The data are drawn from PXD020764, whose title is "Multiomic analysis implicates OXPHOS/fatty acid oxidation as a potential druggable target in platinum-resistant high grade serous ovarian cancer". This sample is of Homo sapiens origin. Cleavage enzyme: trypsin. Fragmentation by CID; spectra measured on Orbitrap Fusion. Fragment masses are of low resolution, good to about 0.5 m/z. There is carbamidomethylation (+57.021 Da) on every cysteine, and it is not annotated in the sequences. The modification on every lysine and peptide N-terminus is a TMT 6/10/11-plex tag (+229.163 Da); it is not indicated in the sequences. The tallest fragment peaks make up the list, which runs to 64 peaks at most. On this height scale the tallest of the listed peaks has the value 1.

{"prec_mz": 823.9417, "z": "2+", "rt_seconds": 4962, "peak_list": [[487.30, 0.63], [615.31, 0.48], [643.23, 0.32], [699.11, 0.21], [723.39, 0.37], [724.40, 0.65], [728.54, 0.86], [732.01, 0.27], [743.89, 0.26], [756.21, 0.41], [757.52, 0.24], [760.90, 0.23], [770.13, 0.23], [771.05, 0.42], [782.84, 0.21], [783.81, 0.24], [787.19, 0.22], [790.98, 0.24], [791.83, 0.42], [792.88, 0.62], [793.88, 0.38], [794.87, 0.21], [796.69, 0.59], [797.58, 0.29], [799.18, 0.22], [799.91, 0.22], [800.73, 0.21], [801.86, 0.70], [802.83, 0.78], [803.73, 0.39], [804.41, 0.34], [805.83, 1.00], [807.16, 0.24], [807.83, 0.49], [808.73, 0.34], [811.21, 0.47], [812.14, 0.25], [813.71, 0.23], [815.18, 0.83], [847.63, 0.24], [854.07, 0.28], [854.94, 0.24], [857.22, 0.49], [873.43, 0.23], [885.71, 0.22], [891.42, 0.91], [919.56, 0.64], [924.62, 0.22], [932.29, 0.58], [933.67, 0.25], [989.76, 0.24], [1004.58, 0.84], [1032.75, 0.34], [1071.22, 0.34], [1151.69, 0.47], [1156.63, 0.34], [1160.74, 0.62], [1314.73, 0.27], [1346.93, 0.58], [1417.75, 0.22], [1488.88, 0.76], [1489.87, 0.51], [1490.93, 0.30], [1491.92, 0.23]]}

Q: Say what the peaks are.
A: b3 487.30, b4 615.31, y5 643.23, b5 728.54, y6 756.21, precursor-H2O^2 815.18, b6-H2O 873.43, b6 891.42, y7 919.56, b7 1004.58, y8 1032.75, b8 1151.69, y9 1160.74, b9 1314.73, y11 1346.93

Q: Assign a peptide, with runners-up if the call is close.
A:
1. AGEQIYIFYGTR | firm, 99%

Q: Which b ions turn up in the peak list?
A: b3, b4, b5, b6, b7, b8 and b9.

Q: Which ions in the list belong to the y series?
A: y5, y6, y7, y8, y9 and y11.